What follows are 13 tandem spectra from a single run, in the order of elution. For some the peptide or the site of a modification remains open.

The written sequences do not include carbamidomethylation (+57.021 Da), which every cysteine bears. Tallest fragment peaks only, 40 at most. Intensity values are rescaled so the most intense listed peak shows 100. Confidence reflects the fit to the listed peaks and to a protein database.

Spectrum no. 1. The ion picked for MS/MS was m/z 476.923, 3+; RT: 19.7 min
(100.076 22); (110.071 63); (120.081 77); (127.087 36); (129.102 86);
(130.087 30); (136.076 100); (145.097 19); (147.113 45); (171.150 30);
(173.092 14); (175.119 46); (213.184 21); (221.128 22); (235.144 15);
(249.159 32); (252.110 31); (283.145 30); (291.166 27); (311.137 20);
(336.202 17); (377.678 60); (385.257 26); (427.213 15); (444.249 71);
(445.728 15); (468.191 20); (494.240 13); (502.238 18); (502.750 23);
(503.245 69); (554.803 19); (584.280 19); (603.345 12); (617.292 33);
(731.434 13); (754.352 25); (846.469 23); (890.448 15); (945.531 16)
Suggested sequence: ATFYVDKAKQEK via the M+1 peak (near certain)
Matched intensity: 35%
Order not fixed by the main ion series: A1-T2, A8-E11
Annotated peaks: {"136.076": "immonium Y", "129.102": "y1-H2O", "120.081": "immonium F", "147.113": "y1", "130.087": "y1-NH3", "846.469": "y7", "554.803": "y9^2", "145.097": "a2", "945.531": "y8", "173.092": "b2", "731.434": "y6", "603.345": "y5"}

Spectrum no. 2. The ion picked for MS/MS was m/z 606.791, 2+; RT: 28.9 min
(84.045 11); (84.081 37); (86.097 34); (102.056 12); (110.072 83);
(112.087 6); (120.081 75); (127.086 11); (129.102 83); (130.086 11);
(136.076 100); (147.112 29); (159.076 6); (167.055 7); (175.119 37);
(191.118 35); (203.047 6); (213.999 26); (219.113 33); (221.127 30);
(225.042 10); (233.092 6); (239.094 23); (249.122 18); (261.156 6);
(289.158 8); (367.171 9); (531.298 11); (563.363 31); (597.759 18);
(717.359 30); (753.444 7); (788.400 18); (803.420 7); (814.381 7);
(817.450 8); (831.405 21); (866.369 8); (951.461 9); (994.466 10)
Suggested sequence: FAYNGEAK[Carbamyl]NR (very likely)
Matched intensity: 42%
Order not fixed by the main ion series: F1-A2, G5-E6, A7-K8
Annotated peaks: {"136.076": "immonium Y", "120.081": "immonium F", "175.119": "y1", "191.118": "a2", "219.113": "b2", "717.359": "y6", "831.405": "y7", "102.056": "immonium E", "531.298": "y4", "84.045": "immonium E-H2O", "994.466": "y8", "289.158": "y2", "814.381": "y7-NH3", "112.087": "immonium R-NH3"}

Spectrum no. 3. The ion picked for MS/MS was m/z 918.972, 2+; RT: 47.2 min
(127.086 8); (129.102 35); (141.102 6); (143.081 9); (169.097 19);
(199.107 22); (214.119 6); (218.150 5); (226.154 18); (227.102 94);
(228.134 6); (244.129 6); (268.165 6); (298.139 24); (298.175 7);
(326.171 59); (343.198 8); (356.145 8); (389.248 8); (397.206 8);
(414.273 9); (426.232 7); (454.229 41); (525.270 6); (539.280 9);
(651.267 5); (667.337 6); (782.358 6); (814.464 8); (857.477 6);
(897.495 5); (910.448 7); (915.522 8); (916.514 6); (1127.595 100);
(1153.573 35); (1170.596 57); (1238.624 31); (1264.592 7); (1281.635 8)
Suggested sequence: AAAPEVQPDTPEELK[Carbamyl]AK (long shot)
Annotated peaks: {"326.171": "int. PEV", "1170.596": "y10", "454.229": "int. PEVQ", "129.102": "y1-H2O", "1153.573": "y10-NH3", "298.139": "int. APE", "539.280": "b6", "143.081": "b2", "389.248": "y3", "397.206": "int. APEV", "1281.635": "y11-NH3", "356.145": "int. PEE", "910.448": "p-NH3^2", "857.477": "y7", "214.119": "b3", "667.337": "b7", "218.150": "y2"}

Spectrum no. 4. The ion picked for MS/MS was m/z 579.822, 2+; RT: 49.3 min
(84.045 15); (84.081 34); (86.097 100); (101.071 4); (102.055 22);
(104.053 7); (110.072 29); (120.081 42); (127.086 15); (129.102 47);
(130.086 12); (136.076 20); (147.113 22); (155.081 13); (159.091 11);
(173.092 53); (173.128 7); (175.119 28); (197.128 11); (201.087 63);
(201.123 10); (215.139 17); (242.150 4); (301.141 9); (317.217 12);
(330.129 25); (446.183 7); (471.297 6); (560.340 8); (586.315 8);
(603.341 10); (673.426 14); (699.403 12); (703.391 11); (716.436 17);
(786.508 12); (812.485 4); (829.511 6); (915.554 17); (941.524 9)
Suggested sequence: AEEILDK[Carbamyl]GLK (toss-up) / AEELLQSIAGK (long shot) / EAELNTQLLK (long shot)
Annotated peaks under the best match: {"86.097": "immonium L/I", "201.087": "b2", "173.092": "a2", "129.102": "y1-H2O", "84.081": "immonium K-NH3", "330.129": "b3", "102.055": "immonium E", "147.113": "y1", "716.436": "y6", "84.045": "immonium E-H2O", "317.217": "y3", "699.403": "y6-NH3", "130.086": "y1-NH3", "603.341": "y5", "941.524": "y8-NH3", "586.315": "y5-NH3", "829.511": "y7", "471.297": "y4-NH3", "812.485": "y7-NH3"}

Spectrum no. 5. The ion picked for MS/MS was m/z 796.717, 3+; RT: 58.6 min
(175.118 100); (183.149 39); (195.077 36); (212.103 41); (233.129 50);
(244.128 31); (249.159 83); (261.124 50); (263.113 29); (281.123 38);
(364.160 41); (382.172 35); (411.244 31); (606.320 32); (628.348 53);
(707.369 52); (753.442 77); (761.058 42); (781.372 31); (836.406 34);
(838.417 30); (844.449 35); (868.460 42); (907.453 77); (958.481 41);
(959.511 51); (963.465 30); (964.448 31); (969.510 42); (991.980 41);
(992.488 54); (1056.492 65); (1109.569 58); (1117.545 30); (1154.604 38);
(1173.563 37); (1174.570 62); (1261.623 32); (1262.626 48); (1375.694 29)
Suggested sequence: YLEGNHLIYEQVAETGVSSTR, carrying a sodium ion in place of a proton (+21.982 Da) at an undetermined site (toss-up)
Annotated peaks: {"175.118": "y1", "249.159": "a2", "907.453": "y9", "1056.492": "y19^2", "992.488": "y18^2 isotope", "707.369": "y7", "991.980": "y18^2", "836.406": "y8", "606.320": "y6", "244.128": "int. GVS", "781.372": "y14^2", "963.465": "y17^2", "1117.545": "y11-NH3"}

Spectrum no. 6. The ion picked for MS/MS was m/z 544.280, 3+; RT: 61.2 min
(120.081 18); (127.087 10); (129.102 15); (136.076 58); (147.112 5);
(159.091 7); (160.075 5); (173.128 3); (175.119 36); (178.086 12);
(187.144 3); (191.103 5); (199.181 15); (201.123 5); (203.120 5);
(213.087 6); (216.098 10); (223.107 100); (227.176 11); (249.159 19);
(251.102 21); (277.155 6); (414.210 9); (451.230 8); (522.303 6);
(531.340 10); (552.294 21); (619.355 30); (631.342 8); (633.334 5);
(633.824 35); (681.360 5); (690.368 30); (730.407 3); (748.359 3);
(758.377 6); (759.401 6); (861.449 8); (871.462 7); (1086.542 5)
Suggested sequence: SYLYSQLEDLSRR via the M+1 peak (very likely)
Matched intensity: 64%
Order not fixed by the main ion series: S1-Y2, S5-D9, L10-R12
Annotated peaks: {"223.107": "a2", "136.076": "immonium Y", "175.119": "y1", "633.824": "y10^2", "690.368": "y11^2", "251.102": "b2", "552.294": "y9^2", "249.159": "int. YL-CO", "531.340": "y4", "216.098": "int. SQ", "871.462": "y7-NH3", "758.377": "y6-NH3", "277.155": "int. YL", "201.123": "int. LS", "681.360": "y11-H2O^2", "173.128": "int. LS-CO"}

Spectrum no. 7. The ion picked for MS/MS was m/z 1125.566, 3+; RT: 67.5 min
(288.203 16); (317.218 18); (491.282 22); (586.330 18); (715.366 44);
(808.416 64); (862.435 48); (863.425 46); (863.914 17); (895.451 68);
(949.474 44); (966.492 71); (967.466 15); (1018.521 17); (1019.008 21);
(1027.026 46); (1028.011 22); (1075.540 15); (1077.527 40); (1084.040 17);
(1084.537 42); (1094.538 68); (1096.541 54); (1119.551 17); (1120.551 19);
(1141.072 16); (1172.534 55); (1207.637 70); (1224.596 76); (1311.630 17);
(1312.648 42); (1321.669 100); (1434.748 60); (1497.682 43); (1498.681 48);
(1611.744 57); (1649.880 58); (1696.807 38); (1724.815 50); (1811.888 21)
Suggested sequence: RTGSLAEFSFQSGENISKLNIQASGPYSSVAK via the M+1 peak (toss-up) / RTGSLAEFSFQSGENISKLN[Deamidated]IQASGPYSSVAK (long shot) / RTGSLAEFSFQSGEN[Deamidated]ISKLNIQASGPYSSVAK (long shot)
Annotated peaks under the best match: {"1321.669": "y13", "1224.596": "b11", "966.492": "y10", "1207.637": "y12", "1094.538": "y11", "895.451": "y9", "808.416": "y8", "1434.748": "y14", "1649.880": "y16", "1611.744": "b15", "1096.541": "b10", "1724.815": "b16", "862.435": "b8", "1498.681": "b14 isotope", "1027.026": "b19^2", "949.474": "b9", "715.366": "b7", "1497.682": "b14", "1084.537": "b20^2 isotope", "1077.527": "y11-NH3", "491.282": "y5", "317.218": "y3", "586.330": "b6", "1311.630": "b12", "1119.551": "p-NH3^3", "1084.040": "b20^2", "1018.521": "b19-NH3^2", "1075.540": "y21^2"}

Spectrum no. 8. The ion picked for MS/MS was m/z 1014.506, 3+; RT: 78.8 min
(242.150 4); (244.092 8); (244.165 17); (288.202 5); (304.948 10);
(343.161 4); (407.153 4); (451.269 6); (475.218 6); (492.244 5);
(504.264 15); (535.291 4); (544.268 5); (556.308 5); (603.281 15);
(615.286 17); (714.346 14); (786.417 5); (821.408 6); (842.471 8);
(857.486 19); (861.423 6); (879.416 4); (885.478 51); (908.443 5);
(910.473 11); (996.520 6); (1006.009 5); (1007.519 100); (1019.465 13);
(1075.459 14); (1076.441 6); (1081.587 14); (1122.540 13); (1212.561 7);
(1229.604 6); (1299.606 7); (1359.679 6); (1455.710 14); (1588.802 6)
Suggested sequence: VTREEK[Carbamyl]VPVYDQVFWDPPEQYVFK (toss-up)
Annotated peaks: {"1007.519": "y8", "885.478": "b7", "857.486": "a7", "603.281": "int. PVYDQ", "504.264": "y8^2", "714.346": "int. PPEQYV", "1455.710": "y11", "1081.587": "b9", "1122.540": "y9", "910.473": "y7", "244.092": "int. DQ", "1359.679": "b11", "475.218": "int. PVYD", "786.417": "b6", "556.308": "y4", "407.153": "int. YDQ", "343.161": "int. DQV"}

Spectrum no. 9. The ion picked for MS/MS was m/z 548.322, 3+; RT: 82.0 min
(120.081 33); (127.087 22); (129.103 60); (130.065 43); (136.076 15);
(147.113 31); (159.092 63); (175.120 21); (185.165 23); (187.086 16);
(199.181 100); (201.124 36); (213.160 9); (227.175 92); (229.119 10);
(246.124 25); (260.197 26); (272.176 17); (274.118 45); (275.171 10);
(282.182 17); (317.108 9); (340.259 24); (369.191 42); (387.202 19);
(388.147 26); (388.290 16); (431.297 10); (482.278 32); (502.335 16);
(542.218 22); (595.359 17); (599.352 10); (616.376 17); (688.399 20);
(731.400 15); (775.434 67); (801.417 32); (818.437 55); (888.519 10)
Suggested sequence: LLLVSWISDNAK[Carbamyl]IK (very likely)
Matched intensity: 67%
Order not fixed by the main ion series: V4-I7
Annotated peaks: {"199.181": "a2", "227.175": "b2", "159.092": "immonium W", "129.103": "y1-H2O", "818.437": "y7", "274.118": "int. SW", "369.191": "int. SWI-H2O", "201.124": "int. IS", "801.417": "y7-NH3", "147.113": "y1", "260.197": "y2", "388.147": "int. SDNA", "246.124": "int. SW-CO", "340.259": "b3", "185.165": "int. LV-CO", "387.202": "int. SWI", "616.376": "y5", "502.335": "y4", "731.400": "y6", "431.297": "y3", "599.352": "y5-NH3", "317.108": "int. SDN", "213.160": "int. LV"}

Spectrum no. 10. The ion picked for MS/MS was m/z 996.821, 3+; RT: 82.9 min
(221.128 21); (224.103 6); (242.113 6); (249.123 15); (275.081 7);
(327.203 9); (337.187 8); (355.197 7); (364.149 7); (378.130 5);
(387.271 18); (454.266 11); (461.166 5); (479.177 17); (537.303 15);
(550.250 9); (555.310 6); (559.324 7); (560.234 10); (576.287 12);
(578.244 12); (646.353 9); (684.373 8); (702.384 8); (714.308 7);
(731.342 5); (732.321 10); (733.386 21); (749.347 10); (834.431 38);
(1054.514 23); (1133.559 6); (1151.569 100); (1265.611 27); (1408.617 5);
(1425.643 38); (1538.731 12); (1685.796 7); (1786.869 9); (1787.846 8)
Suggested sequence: TFDDVK[Carbamyl]PGSIVTFICNPGYTSSGDLVR (very likely)
Matched intensity: 87%
Order not fixed by the main ion series: T1-F2, P7-T12, G18-Y19, G23-D24, L25-R27
Annotated peaks: {"1151.569": "y11", "1425.643": "y13", "834.431": "y8", "1265.611": "y12", "1054.514": "y10", "221.128": "a2", "733.386": "y7", "387.271": "y3", "479.177": "b4", "249.123": "b2", "578.244": "b5", "576.287": "y11^2", "1538.731": "y14", "454.266": "int. PGSIV", "560.234": "b5-H2O", "732.321": "b6-NH3", "749.347": "b6", "550.250": "a5", "646.353": "y6", "1685.796": "y15", "355.197": "int. PGSI", "364.149": "b3", "275.081": "int. CN", "559.324": "y5", "555.310": "int. PGSIVT", "224.103": "int. PGS-H2O", "242.113": "int. PGS", "1133.559": "y11-H2O", "378.130": "int. FDD", "461.166": "b4-H2O", "1408.617": "y13-NH3", "731.342": "b6-H2O"}

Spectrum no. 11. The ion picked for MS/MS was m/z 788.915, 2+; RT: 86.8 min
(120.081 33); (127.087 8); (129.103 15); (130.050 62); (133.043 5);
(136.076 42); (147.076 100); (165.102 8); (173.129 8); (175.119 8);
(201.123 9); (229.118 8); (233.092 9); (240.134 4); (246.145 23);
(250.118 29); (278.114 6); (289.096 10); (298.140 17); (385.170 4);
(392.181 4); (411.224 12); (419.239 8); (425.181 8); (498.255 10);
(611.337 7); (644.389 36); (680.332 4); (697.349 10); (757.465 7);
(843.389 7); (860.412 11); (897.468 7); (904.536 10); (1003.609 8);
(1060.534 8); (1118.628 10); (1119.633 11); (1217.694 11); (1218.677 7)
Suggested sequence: no reliable match

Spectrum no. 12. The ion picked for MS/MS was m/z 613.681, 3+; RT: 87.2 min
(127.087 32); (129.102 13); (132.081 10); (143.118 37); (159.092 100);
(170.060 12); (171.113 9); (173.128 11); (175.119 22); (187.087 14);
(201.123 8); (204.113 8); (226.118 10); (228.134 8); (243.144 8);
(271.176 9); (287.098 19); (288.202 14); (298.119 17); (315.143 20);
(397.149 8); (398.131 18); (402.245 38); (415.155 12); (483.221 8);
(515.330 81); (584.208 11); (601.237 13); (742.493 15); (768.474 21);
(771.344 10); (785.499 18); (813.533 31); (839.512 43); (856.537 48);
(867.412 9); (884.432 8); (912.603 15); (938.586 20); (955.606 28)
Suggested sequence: GLWQGNDIVAK[Carbamyl]VLNLR (very likely)
Matched intensity: 69%
Order not fixed by the main ion series: G1-L2, W3-D7, K11-V12
Annotated peaks: {"159.092": "immonium W", "515.330": "y4", "856.537": "y7", "839.512": "y7-NH3", "402.245": "y3", "143.118": "a2", "955.606": "y8", "175.119": "y1", "768.474": "y6-NH3", "938.586": "y8-NH3", "315.143": "int. WQ", "287.098": "int. GND", "785.499": "y6", "288.202": "y2", "415.155": "int. QGND", "771.344": "b7", "171.113": "b2", "271.176": "y2-NH3", "228.134": "int. LN", "884.432": "b8", "243.144": "int. AK[Carbamyl]"}

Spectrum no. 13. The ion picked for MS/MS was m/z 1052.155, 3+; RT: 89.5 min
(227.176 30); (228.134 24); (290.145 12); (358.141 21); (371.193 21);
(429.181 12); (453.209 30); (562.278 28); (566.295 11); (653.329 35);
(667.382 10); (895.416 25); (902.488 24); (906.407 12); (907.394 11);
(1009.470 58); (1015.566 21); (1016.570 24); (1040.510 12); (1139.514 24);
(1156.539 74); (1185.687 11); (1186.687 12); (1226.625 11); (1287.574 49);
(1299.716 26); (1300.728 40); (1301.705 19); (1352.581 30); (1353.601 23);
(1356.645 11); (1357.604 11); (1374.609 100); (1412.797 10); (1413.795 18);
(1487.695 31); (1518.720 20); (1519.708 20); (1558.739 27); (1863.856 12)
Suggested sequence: GMGTVTFETPM[Oxidation]EAVQAISMFNNQSLYDR via the M+1 peak (very likely)
Matched intensity: 52%
Order not fixed by the main ion series: G1-Q15, N22-Q23, D27-R28
Annotated peaks: {"1374.609": "y11", "1156.539": "y9", "1009.470": "y8", "1287.574": "y10", "653.329": "y5", "1487.695": "y12", "453.209": "y3", "1558.739": "y13", "895.416": "y7", "228.134": "int. VQ", "1139.514": "y9-NH3", "906.407": "b9-H2O", "290.145": "y2", "1357.604": "y11-NH3", "566.295": "y4"}

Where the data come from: The origin of the sample is Dreissena polymorpha. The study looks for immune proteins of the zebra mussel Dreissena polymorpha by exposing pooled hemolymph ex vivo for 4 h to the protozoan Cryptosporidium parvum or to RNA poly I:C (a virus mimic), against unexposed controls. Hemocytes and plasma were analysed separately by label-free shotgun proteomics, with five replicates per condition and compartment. The protease here was trypsin. Which instrument? Q Exactive HF.